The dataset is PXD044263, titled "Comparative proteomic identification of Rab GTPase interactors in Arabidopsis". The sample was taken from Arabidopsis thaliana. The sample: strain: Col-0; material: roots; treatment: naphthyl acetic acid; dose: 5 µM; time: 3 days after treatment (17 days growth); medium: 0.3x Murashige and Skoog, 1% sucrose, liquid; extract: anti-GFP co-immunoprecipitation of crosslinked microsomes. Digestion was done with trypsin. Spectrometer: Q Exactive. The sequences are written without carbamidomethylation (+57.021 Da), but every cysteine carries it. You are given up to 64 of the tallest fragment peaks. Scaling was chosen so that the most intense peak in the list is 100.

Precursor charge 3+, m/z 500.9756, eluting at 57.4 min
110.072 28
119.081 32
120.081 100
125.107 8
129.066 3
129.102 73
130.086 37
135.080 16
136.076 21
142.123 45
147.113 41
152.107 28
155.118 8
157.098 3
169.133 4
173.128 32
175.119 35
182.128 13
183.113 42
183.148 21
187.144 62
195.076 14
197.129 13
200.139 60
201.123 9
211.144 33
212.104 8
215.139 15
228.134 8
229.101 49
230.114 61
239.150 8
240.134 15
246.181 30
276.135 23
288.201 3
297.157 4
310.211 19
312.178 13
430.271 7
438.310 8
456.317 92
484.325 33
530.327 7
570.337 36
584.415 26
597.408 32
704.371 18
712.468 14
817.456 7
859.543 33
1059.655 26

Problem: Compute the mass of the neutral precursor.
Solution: Take the m/z, subtract 1.00728, multiply what remains by 3, and you get 1499.905 Da.

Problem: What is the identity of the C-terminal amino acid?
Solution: Lysine (K).

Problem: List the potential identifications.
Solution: LTQVSLFQKPLVK 0.99

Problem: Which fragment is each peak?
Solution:
m/z 120.081: immonium F
m/z 456.317: y4
m/z 129.102: y1-H2O
m/z 187.144: a2
m/z 147.113: y1
m/z 130.086: y1-NH3
m/z 859.543: y7
m/z 246.181: y2
m/z 1059.655: y9
m/z 584.415: y5
m/z 310.211: internal PLV
m/z 215.139: b2
m/z 712.468: y6
m/z 197.129: b2-H2O
m/z 438.310: y4-H2O
m/z 430.271: y7++
m/z 530.327: y9++